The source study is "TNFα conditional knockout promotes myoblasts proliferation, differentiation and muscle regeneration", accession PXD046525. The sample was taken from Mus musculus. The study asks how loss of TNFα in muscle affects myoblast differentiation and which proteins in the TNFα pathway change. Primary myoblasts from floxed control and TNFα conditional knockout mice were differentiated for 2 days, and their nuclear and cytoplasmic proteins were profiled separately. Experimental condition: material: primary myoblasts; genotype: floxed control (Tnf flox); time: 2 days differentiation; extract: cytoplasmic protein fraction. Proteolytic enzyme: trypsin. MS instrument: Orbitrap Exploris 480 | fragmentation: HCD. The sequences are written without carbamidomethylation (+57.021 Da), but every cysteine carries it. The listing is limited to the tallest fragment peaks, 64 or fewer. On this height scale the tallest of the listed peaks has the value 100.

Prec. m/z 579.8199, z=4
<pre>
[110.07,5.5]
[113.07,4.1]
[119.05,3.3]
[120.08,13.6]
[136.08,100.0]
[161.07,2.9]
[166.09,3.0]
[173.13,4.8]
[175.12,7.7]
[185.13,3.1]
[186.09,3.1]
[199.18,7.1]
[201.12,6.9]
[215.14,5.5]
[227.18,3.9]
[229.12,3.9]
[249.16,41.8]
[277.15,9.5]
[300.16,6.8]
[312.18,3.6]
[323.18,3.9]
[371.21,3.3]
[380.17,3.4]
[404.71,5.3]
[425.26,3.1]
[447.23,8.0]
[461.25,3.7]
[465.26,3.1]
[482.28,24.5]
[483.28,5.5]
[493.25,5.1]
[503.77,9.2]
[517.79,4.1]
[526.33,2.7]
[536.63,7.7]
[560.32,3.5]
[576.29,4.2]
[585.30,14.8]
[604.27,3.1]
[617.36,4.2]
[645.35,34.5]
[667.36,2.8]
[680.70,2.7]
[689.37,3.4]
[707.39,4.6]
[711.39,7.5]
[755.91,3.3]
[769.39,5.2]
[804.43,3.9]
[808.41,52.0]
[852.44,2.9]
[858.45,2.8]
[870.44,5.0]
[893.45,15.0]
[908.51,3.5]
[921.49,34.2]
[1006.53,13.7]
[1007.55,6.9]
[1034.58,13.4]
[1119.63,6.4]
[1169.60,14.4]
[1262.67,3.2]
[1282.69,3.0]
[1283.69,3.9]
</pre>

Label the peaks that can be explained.
110.07	immonium H
136.08	immonium Y
175.12	y1+
185.13	LA internal
199.18	IL-CO internal
201.12	DI-CO internal
215.14	IT internal
227.18	IL internal
229.12	DI internal
249.16	a2+
277.15	b2+
300.16	LAD internal
312.18	y2+
323.18	y5++
380.17	AGHN internal
404.71	y6++
425.26	y3+
461.25	y7++
465.26	y4-NH3+
482.28	y4+
517.79	y8++
576.29	b11-H2O++
585.30	b11++
645.35	y5+
667.36	y11++
680.70	y18+++
689.37	b13-H2O++
769.39	b7+
808.41	y6+
852.44	b8-H2O+
870.44	b8+
921.49	y7+
1034.58	y8+
1169.60	b11+
1262.67	y10+
1282.69	b12+
1283.69	b12+ isotope

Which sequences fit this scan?
YLAGHNITLADILLYYGLHR
P(correct): 99%

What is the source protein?
Eukaryotic translation elongation factor 1 epsilon-1 (Eef1e1, Q9D1M4), residues 107 to 126.

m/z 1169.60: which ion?
m/z 1169.60 = b11+; the first 11 residues (YLAGHNITLAD), charge 1+.

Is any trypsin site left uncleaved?
Zero.

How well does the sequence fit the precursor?
From the calculated m/z, 579.8179, an error of +3.4 ppm follows.